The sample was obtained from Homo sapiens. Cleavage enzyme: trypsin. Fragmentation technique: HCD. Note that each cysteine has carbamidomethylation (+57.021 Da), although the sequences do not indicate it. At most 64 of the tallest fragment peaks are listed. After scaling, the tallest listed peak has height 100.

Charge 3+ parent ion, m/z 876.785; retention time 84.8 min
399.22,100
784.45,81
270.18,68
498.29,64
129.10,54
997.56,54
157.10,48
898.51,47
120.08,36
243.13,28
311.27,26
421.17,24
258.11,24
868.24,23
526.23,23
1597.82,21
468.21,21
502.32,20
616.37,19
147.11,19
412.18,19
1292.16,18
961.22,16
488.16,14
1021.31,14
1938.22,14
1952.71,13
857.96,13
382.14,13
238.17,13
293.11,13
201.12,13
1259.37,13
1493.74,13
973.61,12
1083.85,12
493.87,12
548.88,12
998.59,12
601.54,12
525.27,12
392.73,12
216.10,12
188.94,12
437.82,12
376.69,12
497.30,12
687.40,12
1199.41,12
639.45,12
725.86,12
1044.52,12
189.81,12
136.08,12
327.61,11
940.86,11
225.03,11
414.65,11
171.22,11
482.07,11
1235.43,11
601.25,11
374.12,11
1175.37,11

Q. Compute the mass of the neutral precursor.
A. Using (m/z − 1.00728) × 3, the mass is 2627.333 Da.

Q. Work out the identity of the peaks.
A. 147.11 [y1+ +K] | 502.32 [y4+ +ELI] | 616.37 [y5+ +N] | 687.40 [y6+ +A] | 784.45 [y7+ +P] | 392.73 [y7++] | 898.51 [y8+ +N] | 997.56 [y9+ +V] | 1597.82 [y15+] | 157.10 [b1+ +(carb)-L] | 270.18 [b2+ +L] | 399.22 [b3+ +E] | 498.29 [b4+ +V] | 129.10 [a1+] | 243.13 [internal LE] | 258.11 [internal EQ] | 293.11 [internal YE] | 374.12 [internal EED] | 412.18 [internal PANE] | 421.17 [internal YEQ] | 525.27 [internal PANEL] | 136.08 [immonium Y]

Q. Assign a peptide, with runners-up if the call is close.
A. {"(carb)-LLEVYEQLGGEEDIVNPANELIK": "99%"}

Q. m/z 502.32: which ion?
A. It is y4+ at m/z 502.32: the last 4 residues (ELIK), charge 1+.

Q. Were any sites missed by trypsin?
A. Count: 0.